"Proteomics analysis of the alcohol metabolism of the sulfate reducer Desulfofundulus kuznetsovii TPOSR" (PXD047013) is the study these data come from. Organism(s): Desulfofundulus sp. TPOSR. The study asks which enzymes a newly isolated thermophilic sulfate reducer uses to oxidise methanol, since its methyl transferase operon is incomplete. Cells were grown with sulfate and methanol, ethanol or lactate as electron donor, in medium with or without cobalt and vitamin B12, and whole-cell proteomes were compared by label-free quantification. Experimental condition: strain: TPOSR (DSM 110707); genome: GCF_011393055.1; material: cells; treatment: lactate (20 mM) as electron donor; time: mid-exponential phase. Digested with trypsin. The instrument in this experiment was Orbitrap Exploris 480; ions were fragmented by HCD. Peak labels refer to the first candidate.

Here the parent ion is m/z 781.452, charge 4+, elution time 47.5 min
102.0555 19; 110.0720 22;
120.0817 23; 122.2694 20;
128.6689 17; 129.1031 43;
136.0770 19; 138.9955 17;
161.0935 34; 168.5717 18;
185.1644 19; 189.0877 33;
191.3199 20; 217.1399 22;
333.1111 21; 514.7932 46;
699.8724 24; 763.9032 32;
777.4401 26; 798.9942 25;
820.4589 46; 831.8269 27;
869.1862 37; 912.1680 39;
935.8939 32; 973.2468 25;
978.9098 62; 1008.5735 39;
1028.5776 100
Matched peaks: 1028.58 y9, 514.79 y9++, 820.46 y15++, 869.19 y23+++, 935.89 y25+++, 978.91 y26+++, 189.09 b2, 798.99 b14++, 161.09 a2, 102.06 imm(E)
Proposed peptide: TSESILEQIKKLIIEGQLAPGDKLLTER - 0.60